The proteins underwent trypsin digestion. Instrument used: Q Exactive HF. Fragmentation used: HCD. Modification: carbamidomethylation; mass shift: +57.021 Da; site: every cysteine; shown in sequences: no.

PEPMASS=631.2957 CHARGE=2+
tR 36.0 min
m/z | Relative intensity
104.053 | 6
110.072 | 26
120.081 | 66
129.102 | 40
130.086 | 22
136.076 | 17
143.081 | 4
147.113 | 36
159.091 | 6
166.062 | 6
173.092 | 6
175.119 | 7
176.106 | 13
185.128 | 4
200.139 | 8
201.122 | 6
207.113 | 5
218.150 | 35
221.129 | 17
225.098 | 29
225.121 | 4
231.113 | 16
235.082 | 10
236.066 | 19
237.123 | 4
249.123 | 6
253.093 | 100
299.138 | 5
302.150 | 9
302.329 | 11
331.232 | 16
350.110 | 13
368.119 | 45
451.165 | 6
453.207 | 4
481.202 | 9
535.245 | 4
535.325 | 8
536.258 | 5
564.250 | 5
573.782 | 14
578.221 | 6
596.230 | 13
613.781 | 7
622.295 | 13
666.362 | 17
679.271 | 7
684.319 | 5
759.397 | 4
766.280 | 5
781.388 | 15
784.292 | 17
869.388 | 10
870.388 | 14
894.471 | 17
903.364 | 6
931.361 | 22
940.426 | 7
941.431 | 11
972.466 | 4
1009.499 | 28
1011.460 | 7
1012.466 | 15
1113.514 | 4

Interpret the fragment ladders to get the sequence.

A neutral mass of 1260.577 Da follows from the precursor at m/z 631.2957 with charge 2+.

Reading from the C-terminal end, the y series starts at water plus a proton (19.018):
y1 147.113: +128.095 = K
y2 218.150: +71.037 = A
y3 331.232: +113.082 = L/I
y5 535.325: +204.093 = possibly F + G (order not shown)
y6 666.362: +131.037 = M
y7 781.388: +115.026 = D
y8 894.471: +113.083 = L/I
y9 1009.499: +115.028 = D
MH+ minus the last y ion: 252.09 = possibly D + H (order not shown)

From a start of one proton (1.007), the b ions read from the N-terminal end:
b2 253.093: +252.086 = possibly D + H (order not shown)
b3 368.119: +115.026 = D
b4 481.202: +113.083 = L/I
b5 596.230: +115.028 = D
b7 784.292: +188.062 = possibly G + M, or S + T (order not shown)
b8 931.361: +147.069 = F
The whole peptide (MH+ - H2O) lies 312.21 above the last b ion, matching a mass that would fit R + R

From b 784.292, y 535.325 and the neutral mass: 57.03 = G

These steps get as far as [252.086]DLDMGFLAK, leaving the gaps open. L = Leu or Ile.

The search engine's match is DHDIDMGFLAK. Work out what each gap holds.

- DH: calculated 252.086, observed 252.086
Its calculated mass is 1260.581 Da, and the precursor gives 1260.577.

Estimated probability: 99%
Peak identities: 147.113 is y(1); 218.150 is y(2); 331.232 is y(3); 535.325 is y(5); 666.362 is y(6); 781.388 is y(7); 894.471 is y(8); 1009.499 is y(9); 573.782 is y(10)++; 253.093 is b(2); 368.119 is b(3); 481.202 is b(4); 596.230 is b(5); 784.292 is b(7); 931.361 is b(8); 129.102 is y(1)-H2O; 130.086 is y(1)-NH3; 200.139 is y(2)-H2O; 201.122 is y(2)-NH3; 235.082 is b(2)-H2O; 350.110 is b(3)-H2O; 578.221 is b(5)-H2O; 766.280 is b(7)-H2O; 225.098 is a(2); 453.207 is a(4); 903.364 is a(8); 622.295 is parent-H2O++; 185.128 is internal-LA; 451.165 is internal-DMGF; 104.053 is immonium M; 110.072 is immonium H; 120.081 is immonium F